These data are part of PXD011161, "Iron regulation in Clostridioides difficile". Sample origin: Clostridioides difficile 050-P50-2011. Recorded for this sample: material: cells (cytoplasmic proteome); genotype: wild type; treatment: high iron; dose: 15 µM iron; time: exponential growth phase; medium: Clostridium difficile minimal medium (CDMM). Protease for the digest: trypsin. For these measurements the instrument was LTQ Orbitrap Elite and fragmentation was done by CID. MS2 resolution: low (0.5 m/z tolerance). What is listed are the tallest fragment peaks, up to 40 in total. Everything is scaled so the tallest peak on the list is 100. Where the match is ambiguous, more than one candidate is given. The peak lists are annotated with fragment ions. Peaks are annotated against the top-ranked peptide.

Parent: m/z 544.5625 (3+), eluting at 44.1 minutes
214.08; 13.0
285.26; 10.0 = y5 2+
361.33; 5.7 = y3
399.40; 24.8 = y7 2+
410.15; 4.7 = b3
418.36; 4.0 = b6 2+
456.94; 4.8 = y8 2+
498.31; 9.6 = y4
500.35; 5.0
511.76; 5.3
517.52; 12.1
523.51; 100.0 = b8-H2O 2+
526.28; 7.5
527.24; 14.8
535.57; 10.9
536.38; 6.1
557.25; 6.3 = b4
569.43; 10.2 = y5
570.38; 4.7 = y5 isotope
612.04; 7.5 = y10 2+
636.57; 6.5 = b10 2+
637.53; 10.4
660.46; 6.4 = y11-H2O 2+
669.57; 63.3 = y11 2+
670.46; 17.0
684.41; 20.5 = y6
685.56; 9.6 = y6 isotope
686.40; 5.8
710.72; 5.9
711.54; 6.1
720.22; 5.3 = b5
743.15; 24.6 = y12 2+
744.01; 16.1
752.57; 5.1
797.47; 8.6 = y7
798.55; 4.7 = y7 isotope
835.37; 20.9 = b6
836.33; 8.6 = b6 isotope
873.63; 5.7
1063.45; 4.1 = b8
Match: FM(ox)DM(ox)YDLDAHVDK
Confidence: confident
Other contenders: none in contention
Share of listed intensity explained: 72%; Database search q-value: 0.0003; Order not shown by the fragments: V11-K13